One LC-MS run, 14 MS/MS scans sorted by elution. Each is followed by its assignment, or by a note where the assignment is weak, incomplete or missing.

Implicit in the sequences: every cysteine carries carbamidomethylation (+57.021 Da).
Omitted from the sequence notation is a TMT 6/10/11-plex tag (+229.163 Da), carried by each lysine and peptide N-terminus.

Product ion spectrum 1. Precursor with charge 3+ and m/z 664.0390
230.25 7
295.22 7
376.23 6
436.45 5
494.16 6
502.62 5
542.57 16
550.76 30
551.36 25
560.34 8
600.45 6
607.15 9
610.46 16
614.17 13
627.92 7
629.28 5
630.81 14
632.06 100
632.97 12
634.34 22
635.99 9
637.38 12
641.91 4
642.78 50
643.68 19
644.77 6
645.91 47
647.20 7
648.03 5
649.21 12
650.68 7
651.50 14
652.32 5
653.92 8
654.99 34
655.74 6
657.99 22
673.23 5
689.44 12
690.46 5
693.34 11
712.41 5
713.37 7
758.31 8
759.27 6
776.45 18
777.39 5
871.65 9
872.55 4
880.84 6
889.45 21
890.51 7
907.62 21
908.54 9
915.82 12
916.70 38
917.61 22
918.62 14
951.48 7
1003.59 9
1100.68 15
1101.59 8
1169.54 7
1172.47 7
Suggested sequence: GSSVESLPPTSEGKR isolated at M+1, 0.99
Protein match: Mitogen-activated protein kinase kinase kinase 7 (MAP3K7, O43318)
Species: Homo sapiens
Neutral mass: 1989.095 Da (M+1 peak)
Annotated peaks:
- y8++, 550.76
- p-H2O+++, 657.99
- b7+, 889.45
- b6+, 776.45
- y8+, 1100.68
- b5+, 689.44
- y7+, 1003.59
- b4+, 560.34
- y8+ iso1, 1101.59
- y3++, 295.22
- b7+ iso1, 890.51
- b6+ iso1, 777.39
- y7++, 502.62
- b7-H2O++, 436.45
- b5+ iso1, 690.46

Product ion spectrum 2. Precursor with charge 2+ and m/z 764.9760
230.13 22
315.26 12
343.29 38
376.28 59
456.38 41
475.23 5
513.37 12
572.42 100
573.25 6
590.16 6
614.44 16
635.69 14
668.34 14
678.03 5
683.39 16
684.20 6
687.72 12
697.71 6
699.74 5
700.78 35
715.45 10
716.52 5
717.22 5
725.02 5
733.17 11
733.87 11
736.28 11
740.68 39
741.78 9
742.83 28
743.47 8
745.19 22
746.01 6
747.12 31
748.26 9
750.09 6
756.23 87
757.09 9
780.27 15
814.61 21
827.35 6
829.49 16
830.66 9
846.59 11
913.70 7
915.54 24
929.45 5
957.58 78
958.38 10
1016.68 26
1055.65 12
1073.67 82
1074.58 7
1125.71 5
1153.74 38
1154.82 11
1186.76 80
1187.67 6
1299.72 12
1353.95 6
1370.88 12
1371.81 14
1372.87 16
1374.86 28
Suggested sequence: IIGTTNQPVK, 0.99
Protein match: Neuron navigator 1 (NAV1, Q8NEY1)
Species: Homo sapiens
Neutral mass: 1527.937 Da
Annotated peaks:
- y3+, 572.42
- p-H2O++, 756.23
- y8+, 1073.67
- y9+, 1186.76
- b7+, 957.58
- y1+, 376.28
- b2+, 456.38
- b9+, 1153.74
- b1+, 343.29
- y7+, 1016.68
- y6+, 915.54
- y5+, 814.61
- b4+, 614.44
- b6+, 829.49
- y4-NH3+, 683.39
- a1+, 315.26
- y8-H2O+, 1055.65
- b3+, 513.37
- b9+ iso1, 1154.82
- b7+ iso1, 958.38
- b5+, 715.45
- b6+ iso1, 830.66
- y8+ iso1, 1074.58
- y9+ iso1, 1187.67
- y4-NH3+ iso1, 684.20
- y3+ iso1, 573.25
- a9+, 1125.71
- b5+ iso1, 716.52
- y2+, 475.23

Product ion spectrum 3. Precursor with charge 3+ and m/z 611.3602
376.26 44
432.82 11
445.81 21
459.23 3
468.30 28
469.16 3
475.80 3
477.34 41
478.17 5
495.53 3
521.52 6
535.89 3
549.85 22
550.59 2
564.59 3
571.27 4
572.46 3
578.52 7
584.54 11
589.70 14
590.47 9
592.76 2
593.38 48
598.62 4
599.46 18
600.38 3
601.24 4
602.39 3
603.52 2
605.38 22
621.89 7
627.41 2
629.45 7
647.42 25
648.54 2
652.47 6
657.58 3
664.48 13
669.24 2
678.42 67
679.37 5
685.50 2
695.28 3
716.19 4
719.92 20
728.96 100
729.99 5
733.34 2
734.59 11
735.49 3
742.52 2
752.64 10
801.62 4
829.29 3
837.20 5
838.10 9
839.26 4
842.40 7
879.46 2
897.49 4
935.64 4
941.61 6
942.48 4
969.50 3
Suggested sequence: HLGVVEAYSGLTK, 0.99
Protein match: ATP-dependent RNA helicase A (DHX9, Q08211)
Species: Homo sapiens
Neutral mass: 1831.059 Da
Annotated peaks:
- b12++, 728.96
- b11++, 678.42
- b9++, 593.38
- y1+, 376.26
- y2+, 477.34
- b7++, 468.30
- y4+, 647.42
- p-H2O+++, 605.38
- b12-H2O++, 719.92
- y5+, 734.59
- b9-H2O++, 584.54
- b6++, 432.82
- y3+, 590.47
- b10++, 621.89
- y4-H2O+, 629.45
- y2+ iso1, 478.17
- y6+, 897.49
- b7+, 935.64

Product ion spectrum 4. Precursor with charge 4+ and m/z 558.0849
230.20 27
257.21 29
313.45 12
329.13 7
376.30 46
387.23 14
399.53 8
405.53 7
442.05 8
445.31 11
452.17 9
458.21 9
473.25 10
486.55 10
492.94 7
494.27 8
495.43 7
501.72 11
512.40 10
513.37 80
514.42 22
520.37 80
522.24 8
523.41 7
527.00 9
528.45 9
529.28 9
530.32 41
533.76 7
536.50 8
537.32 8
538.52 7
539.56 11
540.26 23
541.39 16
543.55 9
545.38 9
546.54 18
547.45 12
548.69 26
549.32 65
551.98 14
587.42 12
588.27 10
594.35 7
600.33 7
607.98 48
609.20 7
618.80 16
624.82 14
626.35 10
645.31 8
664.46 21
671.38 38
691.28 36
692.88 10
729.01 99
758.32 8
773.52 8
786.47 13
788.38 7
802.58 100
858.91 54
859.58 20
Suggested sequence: LVNN(deam)GEKLEFLHK, 0.85 / LVN(deam)NGEKLEFLHK, 0.15
Protein match: Splicing factor 3B subunit 3 (SF3B3, Q15393)
Species: Homo sapiens
Neutral mass: 2228.310 Da
Annotated peaks for the first candidate:
- b10++, 802.58
- b9++, 729.01
- y2+, 513.37
- y9+++, 520.37
- b11++, 858.91
- b7++, 607.98
- y1+, 376.30
- b4+, 671.38
- y2++, 257.21
- y2+ iso1, 514.42
- b8++, 664.46
- y3+, 626.35
- a3+, 528.45
- y4+, 773.52

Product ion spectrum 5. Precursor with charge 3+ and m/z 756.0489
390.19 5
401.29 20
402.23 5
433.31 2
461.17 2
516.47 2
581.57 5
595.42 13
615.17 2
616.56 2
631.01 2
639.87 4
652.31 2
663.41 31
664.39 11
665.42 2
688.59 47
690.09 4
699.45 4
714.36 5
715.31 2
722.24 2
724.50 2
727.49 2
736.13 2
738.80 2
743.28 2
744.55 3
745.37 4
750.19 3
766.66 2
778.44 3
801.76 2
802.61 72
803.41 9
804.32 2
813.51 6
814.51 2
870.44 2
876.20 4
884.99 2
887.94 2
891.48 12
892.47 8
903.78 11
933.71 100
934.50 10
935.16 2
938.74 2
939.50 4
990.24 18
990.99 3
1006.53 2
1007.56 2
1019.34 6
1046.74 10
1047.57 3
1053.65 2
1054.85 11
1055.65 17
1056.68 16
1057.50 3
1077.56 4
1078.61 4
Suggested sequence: CAPGVVGPAEADIDFDIIR, carrying a sodium ion in place of a proton (+21.982 Da) at an undetermined site, 0.90
Protein match: Filamin-A (FLNA, P21333)
Species: Homo sapiens
Neutral mass: 2265.125 Da
Annotated peaks:
- b16++, 933.71
- b14++, 802.61
- b12++, 688.59
- y5+, 663.41
- y3+, 401.29
- b17++, 990.24
- b10++, 595.42
- y7+, 891.48
- y5+ iso1, 664.39
- y17++, 903.78
- b18++, 1046.74
- y7+ iso1, 892.47
- b6+, 813.51
- b5+, 714.36
- b1+, 390.19
- y3+ iso1, 402.23
- y9+, 1077.56
- y6+, 778.44
- b11++, 631.01
- b7+, 870.44
- y8+, 1006.53
- b6+ iso1, 814.51
- a2+, 433.31
- y8+ iso1, 1007.56
- b5+ iso1, 715.31

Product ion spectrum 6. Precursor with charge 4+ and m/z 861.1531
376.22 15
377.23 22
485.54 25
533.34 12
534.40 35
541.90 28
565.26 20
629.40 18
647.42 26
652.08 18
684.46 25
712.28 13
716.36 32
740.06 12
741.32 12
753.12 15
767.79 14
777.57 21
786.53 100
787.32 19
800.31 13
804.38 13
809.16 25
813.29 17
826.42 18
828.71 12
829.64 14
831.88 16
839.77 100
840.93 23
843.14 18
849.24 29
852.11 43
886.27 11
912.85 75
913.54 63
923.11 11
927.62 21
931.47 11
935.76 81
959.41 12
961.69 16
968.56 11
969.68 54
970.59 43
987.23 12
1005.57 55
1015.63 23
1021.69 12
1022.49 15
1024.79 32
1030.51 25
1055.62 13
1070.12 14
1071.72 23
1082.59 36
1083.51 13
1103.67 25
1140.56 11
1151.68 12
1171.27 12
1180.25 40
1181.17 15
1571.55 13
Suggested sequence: FPPLGGGGGIGYEANPGVPPATMSGSMM(ox)GSDMR isolated at M+1, 0.70 / FPPLGGGGGIGYEANPGVPPATMSGSMMGSDM(ox)R isolated at M+1, 0.10 / FPPLGGGGGIGYEANPGVPPATMSGSM(ox)MGSDMR isolated at M+1, 0.05 / something unlisted, 0.15
Protein match: Splicing factor, proline- and glutamine-rich (SFPQ, P23246)
Species: Homo sapiens
Neutral mass: 3440.583 Da (M+1 peak)
Annotated peaks for the first candidate:
- y15++, 786.53
- b18++, 935.76
- y18++, 912.85
- y20++, 1005.57
- b9+, 969.68
- b9+ iso1, 970.59
- y23++, 1180.25
- b10+, 1082.59
- b4+, 684.46
- b1+, 377.23
- y5+, 565.26
- y7-NH3+, 826.42
- y7+, 843.14
- y21++, 1070.12
- y15+, 1571.55
- b10+ iso1, 1083.51
- y6+, 712.28
- y9+, 987.23
- y22++, 1151.68
- b17++, 886.27

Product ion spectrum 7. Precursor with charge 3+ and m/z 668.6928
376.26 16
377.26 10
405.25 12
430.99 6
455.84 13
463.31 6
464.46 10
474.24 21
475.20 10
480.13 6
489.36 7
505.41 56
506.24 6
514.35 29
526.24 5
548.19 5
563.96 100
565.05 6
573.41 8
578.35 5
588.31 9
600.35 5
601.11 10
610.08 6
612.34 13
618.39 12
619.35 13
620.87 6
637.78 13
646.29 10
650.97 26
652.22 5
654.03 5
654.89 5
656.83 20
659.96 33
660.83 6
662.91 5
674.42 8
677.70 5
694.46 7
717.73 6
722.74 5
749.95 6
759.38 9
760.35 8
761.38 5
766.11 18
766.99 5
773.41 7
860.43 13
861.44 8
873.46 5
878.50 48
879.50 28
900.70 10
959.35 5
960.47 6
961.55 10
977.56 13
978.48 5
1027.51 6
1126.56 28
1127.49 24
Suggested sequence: EAEPNASVVPPPLPATW, 0.90
Protein match: [F-actin]-monooxygenase MICAL3 (MICAL3, Q7RTP6)
Species: Homo sapiens
Neutral mass: 2003.057 Da
Annotated peaks:
- b9++, 563.96
- b8-H2O++, 505.41
- y8+, 878.50
- b8++, 514.35
- y8+ iso1, 879.50
- b9+, 1126.56
- b9+ iso1, 1127.49
- y4+, 474.24
- b13++, 766.11
- y8-H2O+, 860.43
- y9+, 977.56
- b10++, 612.34
- b16++, 900.70
- y8-H2O+ iso1, 861.44
- b8+, 1027.51
- y9+ iso1, 978.48

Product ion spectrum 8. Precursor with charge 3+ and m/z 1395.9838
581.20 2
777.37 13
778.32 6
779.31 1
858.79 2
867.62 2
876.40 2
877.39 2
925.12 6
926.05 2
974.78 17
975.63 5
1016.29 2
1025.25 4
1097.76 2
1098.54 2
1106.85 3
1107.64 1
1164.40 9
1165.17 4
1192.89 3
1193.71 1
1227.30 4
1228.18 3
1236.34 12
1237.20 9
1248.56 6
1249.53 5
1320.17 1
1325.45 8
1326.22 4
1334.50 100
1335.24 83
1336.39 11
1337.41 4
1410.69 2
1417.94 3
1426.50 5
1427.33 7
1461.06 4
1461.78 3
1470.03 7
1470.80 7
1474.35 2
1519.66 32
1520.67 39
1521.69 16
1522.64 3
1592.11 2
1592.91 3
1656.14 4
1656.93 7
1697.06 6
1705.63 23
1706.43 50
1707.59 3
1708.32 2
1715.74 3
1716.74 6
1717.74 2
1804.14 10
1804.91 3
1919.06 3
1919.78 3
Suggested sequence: VEYTPYEEGLHSVDVTYDGSPVPSSPFQVPVTEGCD, 0.90
Protein match: Filamin-A (FLNA, P21333)
Species: Homo sapiens
Neutral mass: 4184.930 Da
Annotated peaks:
- b22++, 1334.50
- y12+, 1335.24
- y14+, 1519.66
- b29++, 1705.63
- b15++, 974.78
- y7+, 777.37
- b20++, 1236.34
- y12+ iso1, 1336.39
- b18++, 1164.40
- b25++, 1470.03
- y7+ iso1, 778.32
- y11+, 1248.56
- b14++, 925.12
- b24++, 1426.50
- y11+ iso1, 1249.53
- b16++, 1025.25
- b19++, 1192.89
- y16+, 1715.74
- b13++, 867.62
- y8+, 876.40
- y5+, 581.20
- b10+, 1410.69
- y8+ iso1, 877.39

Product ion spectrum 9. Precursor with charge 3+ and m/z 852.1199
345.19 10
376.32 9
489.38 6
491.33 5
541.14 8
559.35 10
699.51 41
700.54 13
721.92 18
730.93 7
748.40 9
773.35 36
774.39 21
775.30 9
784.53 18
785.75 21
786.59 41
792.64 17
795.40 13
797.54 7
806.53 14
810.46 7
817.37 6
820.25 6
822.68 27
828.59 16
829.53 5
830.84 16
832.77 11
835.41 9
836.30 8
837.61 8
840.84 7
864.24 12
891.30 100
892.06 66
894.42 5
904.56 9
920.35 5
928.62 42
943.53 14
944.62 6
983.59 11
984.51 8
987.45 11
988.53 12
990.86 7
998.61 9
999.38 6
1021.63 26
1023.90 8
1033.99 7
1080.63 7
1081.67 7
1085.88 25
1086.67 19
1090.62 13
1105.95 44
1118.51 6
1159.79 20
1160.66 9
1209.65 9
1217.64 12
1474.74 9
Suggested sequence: N(deam)VDLLSDMVQEHDEPILK, 0.98
Protein match: Nucleosome assembly protein 1-like 1 (NAP1L1, P55209)
Species: Homo sapiens
Neutral mass: 2553.338 Da
Annotated peaks:
- y17++, 1105.95
- b14++, 928.62
- y4+, 699.51
- y11++, 784.53
- y5+, 828.59
- b12++, 806.53
- y6+, 943.53
- y4+ iso1, 700.54
- b9+, 1217.64
- b13++, 864.24
- b7+, 987.45
- b1+, 345.19
- b3+, 559.35
- b11+, 1474.74
- y1+, 376.32
- y15++, 998.61
- y8+, 1209.65
- y7++ or b3-H2O+, 541.14
- y7+, 1080.63
- b12-H2O++, 797.54
- b16++, 1033.99
- y5-H2O+, 810.46
- y6+ iso1, 944.62
- y2+, 489.38
- b8+, 1118.51
- y5+ iso1, 829.53

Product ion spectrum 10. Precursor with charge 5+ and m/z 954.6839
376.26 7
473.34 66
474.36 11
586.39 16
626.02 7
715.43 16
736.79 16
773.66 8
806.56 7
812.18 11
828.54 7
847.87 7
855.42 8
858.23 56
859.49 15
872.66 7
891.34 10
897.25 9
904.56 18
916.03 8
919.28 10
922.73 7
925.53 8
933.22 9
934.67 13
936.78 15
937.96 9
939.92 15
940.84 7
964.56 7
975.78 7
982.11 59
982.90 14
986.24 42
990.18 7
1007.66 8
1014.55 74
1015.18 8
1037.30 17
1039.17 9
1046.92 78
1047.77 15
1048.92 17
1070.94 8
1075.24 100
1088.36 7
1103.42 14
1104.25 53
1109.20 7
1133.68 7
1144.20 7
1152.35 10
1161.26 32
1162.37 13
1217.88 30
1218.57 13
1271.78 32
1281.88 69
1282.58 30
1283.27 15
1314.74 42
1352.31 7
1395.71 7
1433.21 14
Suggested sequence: YITEPEMVFEEHEVNEDIQPMTAFESEKEIELPK isolated at M+1, 0.90
Protein match: G-rich sequence factor 1 (GRSF1, Q12849)
Species: Homo sapiens
Neutral mass: 4768.383 Da (M+1 peak)
Annotated peaks:
- b19++, 1281.88
- y2+, 473.34
- b14++, 982.11
- y15++, 1104.25
- y7+, 1314.74
- b17++, 1161.26
- y18++, 1282.58
- b18++, 1217.88
- y3+, 586.39
- y4+, 715.43
- b16++, 1103.42
- y2+ iso1, 474.36
- b15++, 1039.17
- y18+++, 855.42
- b21++, 1395.71
- y25+++, 1144.20
- y1+, 376.26
- y5+, 828.54
- y13++, 990.18

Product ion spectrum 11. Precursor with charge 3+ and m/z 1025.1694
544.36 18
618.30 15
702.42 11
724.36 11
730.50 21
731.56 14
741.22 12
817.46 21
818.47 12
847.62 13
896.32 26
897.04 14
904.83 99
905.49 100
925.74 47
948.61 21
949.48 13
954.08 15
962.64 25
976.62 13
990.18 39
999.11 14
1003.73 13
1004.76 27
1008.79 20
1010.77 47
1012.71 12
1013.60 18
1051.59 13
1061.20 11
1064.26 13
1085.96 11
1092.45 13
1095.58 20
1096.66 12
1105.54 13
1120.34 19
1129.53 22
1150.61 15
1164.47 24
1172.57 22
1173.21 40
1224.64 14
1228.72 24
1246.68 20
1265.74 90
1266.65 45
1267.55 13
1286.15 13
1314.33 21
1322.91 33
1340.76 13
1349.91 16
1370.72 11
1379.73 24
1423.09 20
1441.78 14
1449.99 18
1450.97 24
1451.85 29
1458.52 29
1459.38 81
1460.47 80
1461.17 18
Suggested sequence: SLNWSSFVDNTFAEEFTTQNQK plus a sodium ion in place of a proton (+21.982 Da), site not determined, 0.90
Protein match: LIM domain and actin-binding protein 1 (LIMA1, Q9UHB6)
Species: Homo sapiens
Neutral mass: 3072.486 Da
Annotated peaks:
- y13++, 904.83
- b9+ or y19++, 1265.74
- b15++, 990.18
- y20++, 1322.91
- y14++, 962.64
- b19++ or y8-H2O+, 1228.72
- b10+, 1379.73
- y18++, 1172.57
- y6+, 948.61
- b4+, 730.50
- b5+, 817.46
- y8+, 1246.68
- y7+, 1095.58
- b3+, 544.36
- b21++, 1349.91
- b8+, 1150.61
- y5+, 847.62
- y6+ iso1, 949.48
- b7+, 1051.59
- b21-H2O++, 1340.76
- b11++, 741.22
- b5+ iso1, 818.47
- y7+ iso1, 1096.66

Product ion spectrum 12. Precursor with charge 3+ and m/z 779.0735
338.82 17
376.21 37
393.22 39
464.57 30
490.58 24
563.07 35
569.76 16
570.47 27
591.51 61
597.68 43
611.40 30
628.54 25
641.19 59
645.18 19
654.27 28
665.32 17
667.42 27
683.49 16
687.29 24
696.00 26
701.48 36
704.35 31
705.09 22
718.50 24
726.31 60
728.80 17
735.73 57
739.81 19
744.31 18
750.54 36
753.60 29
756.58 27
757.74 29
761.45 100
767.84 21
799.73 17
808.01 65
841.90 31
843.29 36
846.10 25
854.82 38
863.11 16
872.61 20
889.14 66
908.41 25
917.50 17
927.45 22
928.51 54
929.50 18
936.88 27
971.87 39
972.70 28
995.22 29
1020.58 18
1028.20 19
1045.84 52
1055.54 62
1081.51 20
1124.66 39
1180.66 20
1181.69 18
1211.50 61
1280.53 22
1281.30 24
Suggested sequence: QIVWN(deam)GPVGVFEWEAFAR, 0.90
Protein match: Phosphoglycerate kinase 1 (PGK1, P00558)
Species: Homo sapiens
Neutral mass: 2334.199 Da
Annotated peaks:
- y8+, 1055.54
- y10+, 1211.50
- b9++, 591.51
- b10++, 641.19
- b6+, 928.51
- b16++, 1045.84
- y3+, 393.22
- b15++, 971.87
- b8+, 1124.66
- y12++, 704.35
- b4+, 756.58
- b3+, 570.47
- y7+, 908.41
- b14-H2O++, 927.45
- b6+ iso1, 929.50
- b13-H2O++, 863.11

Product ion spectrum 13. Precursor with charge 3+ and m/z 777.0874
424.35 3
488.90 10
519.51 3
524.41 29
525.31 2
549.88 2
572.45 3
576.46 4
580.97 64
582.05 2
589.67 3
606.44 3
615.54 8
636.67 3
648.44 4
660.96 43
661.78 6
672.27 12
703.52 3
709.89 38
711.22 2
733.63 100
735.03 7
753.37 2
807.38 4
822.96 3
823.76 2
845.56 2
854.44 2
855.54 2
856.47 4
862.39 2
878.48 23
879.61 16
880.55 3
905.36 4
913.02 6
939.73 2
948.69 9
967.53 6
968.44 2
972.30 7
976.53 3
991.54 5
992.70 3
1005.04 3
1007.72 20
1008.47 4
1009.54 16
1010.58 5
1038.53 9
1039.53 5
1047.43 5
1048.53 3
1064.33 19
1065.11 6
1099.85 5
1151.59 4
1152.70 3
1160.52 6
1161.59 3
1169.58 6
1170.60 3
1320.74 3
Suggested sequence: MSASQLEALCPQVINAALAL, 0.90
Protein match: Catenin alpha-1 (CTNNA1, P35221)
Species: Homo sapiens
Neutral mass: 2328.240 Da
Annotated peaks:
- b9++, 580.97
- b10++, 660.96
- b8++, 524.41
- b17++, 1007.72
- b18++, 1064.33
- y10+, 1009.54
- b7++, 488.90
- b9+, 1160.52
- y11+, 1169.58
- b8+, 1047.43
- y10+ iso1, 1010.58
- b7+, 976.53
- b9+ iso1, 1161.59
- b13++, 822.96
- y11+ iso1, 1170.60
- b10+, 1320.74
- b8+ iso1, 1048.53

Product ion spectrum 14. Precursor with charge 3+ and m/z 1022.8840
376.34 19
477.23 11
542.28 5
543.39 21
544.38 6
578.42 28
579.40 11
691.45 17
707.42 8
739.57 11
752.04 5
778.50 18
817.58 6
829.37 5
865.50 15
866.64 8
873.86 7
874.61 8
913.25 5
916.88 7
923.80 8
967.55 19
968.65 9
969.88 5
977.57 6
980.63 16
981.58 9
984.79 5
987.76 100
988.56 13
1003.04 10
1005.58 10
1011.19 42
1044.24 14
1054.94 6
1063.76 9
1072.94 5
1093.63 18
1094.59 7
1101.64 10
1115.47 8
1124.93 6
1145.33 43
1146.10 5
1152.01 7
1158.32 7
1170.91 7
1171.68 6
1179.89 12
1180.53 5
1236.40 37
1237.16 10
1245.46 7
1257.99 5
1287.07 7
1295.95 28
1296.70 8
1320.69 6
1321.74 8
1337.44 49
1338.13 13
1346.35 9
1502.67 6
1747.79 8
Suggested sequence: ISIPVDISDSDMMLNIIN(deam)SSITTK, 0.98
Protein match: T-complex protein 1 subunit gamma (CCT3, P49368)
Species: Homo sapiens
Neutral mass: 3065.630 Da
Annotated peaks:
- b16++, 987.76
- b23-H2O++, 1337.44
- b19++, 1145.33
- b21-H2O++, 1236.40
- b22++, 1295.95
- y3+, 578.42
- b3+, 543.39
- b7+, 967.55
- y1+, 376.34
- y5+, 778.50
- y8+, 1093.63
- y4+, 691.45
- y7+, 980.63
- y6+, 865.50
- b17++, 1044.24
- b20-H2O++, 1179.89
- y3+ iso1, 579.40
- b5+, 739.57
- y2+, 477.23
- b18++, 1101.64
- y7+ iso1, 981.58
- b23++, 1346.35
- b7+ iso1, 968.65
- y6+ iso1, 866.64
- b14++, 873.86
- y8+ iso1, 1094.59
- y10+, 1320.69
- b13++, 817.58
- b12+, 1502.67
- b3+ iso1, 544.38
- b12++, 752.04

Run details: Material from Homo sapiens was analysed. Digestion was done with trypsin. Instrument used: Orbitrap Fusion Lumos. Fragmentation used: CID. Fragment masses are of low resolution, good to about 0.5 m/z.